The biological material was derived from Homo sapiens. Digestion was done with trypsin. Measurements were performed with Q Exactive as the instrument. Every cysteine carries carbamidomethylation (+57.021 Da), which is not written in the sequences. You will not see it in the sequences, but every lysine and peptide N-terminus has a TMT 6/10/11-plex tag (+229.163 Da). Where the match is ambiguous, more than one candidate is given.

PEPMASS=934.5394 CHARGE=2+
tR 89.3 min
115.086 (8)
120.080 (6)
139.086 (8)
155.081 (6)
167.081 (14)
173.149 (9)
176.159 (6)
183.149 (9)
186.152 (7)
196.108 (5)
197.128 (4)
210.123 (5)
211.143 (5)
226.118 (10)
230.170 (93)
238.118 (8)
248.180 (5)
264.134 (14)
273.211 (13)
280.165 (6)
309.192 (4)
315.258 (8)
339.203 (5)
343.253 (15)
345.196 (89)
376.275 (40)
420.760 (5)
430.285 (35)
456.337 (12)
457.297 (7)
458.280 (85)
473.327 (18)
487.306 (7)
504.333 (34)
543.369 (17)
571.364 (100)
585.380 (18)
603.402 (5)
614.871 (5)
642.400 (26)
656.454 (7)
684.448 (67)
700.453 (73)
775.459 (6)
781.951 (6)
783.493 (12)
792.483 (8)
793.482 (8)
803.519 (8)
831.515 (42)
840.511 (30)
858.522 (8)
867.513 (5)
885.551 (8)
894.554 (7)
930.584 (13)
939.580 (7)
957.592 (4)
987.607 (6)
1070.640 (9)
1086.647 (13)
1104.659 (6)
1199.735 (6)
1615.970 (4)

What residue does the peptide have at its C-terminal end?
The residue is lysine (K).

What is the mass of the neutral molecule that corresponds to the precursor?
Take the m/z, subtract 1.00728, multiply what remains by 2, and you get 1867.064 Da.

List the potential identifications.
DIIIFVGT[Phospho]PVQK
How sure: 99%

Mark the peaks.
m/z 120.080: F immonium
m/z 197.128: int PV
m/z 230.170: cleaved tag
m/z 345.196: b1
m/z 376.275: y1
m/z 420.760: y6-H3PO4++
m/z 430.285: a2
m/z 458.280: b2
m/z 487.306: y2-NH3
m/z 504.333: y2
m/z 543.369: a3
m/z 571.364: b3
m/z 603.402: y3
m/z 656.454: a4
m/z 684.448: b4
m/z 700.453: y4
m/z 783.493: y5-H3PO4
m/z 803.519: a5
m/z 831.515: b5
m/z 840.511: y6-H3PO4
m/z 885.551: p-H3PO4++
m/z 930.584: b6
m/z 939.580: y7-H3PO4
m/z 987.607: b7
m/z 1070.640: b8-H3PO4
m/z 1086.647: y8-H3PO4
m/z 1199.735: y9-H3PO4

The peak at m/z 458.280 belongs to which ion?
m/z 458.280: b2, the first 2 residues (DI), charge 1+.